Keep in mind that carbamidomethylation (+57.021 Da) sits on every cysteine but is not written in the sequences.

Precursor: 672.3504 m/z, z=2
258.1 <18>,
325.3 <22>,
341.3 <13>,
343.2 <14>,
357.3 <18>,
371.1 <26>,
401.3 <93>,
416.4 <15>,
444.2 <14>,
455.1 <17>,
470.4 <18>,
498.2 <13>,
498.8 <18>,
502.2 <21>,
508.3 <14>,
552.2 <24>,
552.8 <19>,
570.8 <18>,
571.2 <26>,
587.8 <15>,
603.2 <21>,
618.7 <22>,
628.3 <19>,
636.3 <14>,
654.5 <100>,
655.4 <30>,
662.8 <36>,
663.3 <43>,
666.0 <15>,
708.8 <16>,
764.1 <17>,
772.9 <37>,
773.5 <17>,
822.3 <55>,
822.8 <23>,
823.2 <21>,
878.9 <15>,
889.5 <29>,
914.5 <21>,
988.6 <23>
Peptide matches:
1. AGGAVVSQATGAAQR | 0.90
Modified residues: none | Elemental formula: C54H94N20O20 | Theoretical neutral mass: 1342.6953 Da | Precursor error: -6.8 ppm | Intensity explained: 17% | Bonds covered: 4 of 14 | Protein: EF-hand domain-containing protein (AB1Y20_012167, A0AB34IQH5) | Order taken from the database: A1-V5, S7-A9, G11-R15
Annotation: 663.3 is precursor-H2O^2+ | 889.5 is y9 | 988.6 is y10 | 603.2 is y6 | 502.2 is y5 | 357.3 is y3-NH3 | 455.1 is b6

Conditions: The sample was prepared from Prymnesium parvum. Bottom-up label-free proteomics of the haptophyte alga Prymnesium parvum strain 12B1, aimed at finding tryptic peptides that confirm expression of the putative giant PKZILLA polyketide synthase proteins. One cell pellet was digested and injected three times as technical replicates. The sample: strain: 12B1; material: lyophilized cell pellet; extract: tryptic peptides (urea/SDS lysate). Proteins were digested with trypsin. Spectra were recorded on Orbitrap Fusion using CID fragmentation. Fragment masses are of low resolution, good to about 0.5 m/z.